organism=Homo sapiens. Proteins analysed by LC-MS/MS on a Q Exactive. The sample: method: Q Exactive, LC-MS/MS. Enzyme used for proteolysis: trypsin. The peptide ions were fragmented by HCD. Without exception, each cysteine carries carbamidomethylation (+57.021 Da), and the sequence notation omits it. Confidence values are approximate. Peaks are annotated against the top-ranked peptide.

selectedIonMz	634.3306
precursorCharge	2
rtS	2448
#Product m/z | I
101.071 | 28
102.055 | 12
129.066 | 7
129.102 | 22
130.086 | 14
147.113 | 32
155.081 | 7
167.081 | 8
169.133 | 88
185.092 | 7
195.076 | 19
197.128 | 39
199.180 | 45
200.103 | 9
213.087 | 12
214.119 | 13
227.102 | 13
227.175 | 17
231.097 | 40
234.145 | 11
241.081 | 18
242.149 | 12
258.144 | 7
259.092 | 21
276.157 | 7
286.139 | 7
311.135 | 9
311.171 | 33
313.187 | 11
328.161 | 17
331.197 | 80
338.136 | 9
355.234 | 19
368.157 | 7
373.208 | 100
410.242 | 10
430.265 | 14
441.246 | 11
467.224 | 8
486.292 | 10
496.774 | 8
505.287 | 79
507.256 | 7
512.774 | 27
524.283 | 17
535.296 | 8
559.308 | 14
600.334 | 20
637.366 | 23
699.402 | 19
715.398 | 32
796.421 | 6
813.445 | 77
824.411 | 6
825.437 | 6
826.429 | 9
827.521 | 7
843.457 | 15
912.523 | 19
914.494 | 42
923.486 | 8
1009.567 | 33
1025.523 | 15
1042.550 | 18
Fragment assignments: a1 = 102.06; y1-H2O = 129.10; y1-NH3 = 130.09; y1 = 147.11; a2 = 231.10; b2-H2O = 241.08; y2-H2O = 258.14; b2 = 259.09; y2 = 276.16; int PVN = 311.17; int VNV = 313.19; int NVN = 328.16; b3-H2O = 338.14; y3 = 373.21; int PVNV = 410.24; int NVNI = 441.25; y4 = 486.29; y9-NH3^2 = 496.77; y9^2 = 505.29; int PVNVN = 524.28; y5 = 600.33; int PVNVNI = 637.37; y6 = 699.40; y7-NH3 = 796.42; y7 = 813.45; y8 = 912.52; y9 = 1009.57
Putative IDs:
1. EEPVNVNIPEK (confidence 0.99)
Modifications: none | Calculated monoisotopic mass: 1266.6456 Da | Mass error: +0.8 ppm | Backbone bonds with an ion: 9 of 10 | Source protein: Lysine-specific demethylase RSBN1L (RSBN1L, Q6PCB5)